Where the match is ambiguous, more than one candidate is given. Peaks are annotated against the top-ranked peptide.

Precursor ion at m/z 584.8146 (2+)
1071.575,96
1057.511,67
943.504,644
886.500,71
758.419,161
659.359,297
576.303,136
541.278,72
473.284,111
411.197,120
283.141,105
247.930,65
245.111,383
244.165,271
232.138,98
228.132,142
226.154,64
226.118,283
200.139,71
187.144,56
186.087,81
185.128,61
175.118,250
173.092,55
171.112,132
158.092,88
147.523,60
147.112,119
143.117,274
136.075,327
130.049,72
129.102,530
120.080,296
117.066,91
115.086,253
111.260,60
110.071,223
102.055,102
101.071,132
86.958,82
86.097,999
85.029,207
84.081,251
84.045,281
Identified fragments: y1 +R 175.118, y2 +G 232.138, y4 +LQ 473.284, y5 +W 659.359, y6 +V 758.419, y7 +Q 886.500, y8 +G 943.504, y9 +Q 1071.575, b2 +PQ 226.118, b3 +G 283.141, b4 +Q 411.197, y1-17 158.092, prec-17^2 576.303, internal QG 186.087, internal QV-28 200.139, internal QV 228.132, Imm-Q-17 84.045, Imm-L/I 86.097, Imm-Q 101.071
Possible identities:
1) PQGQVWLQGR 99%
Formula: C52H81N17O14 | Calculated mass: 1167.6149 Da | Error: -0.2 ppm | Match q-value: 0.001 | Specificity: one end was not made by the enzyme

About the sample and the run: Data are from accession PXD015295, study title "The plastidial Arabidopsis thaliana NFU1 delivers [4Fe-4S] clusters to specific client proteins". Taxonomy: Arabidopsis thaliana. Sample details: material: seedlings; time: 14 days; extract: anti-GFP co-immunoprecipitate. Digestion enzyme: trypsin. For these measurements the instrument was Q Exactive. Fragments with a clear isotope pattern were recalculated as singly charged ions.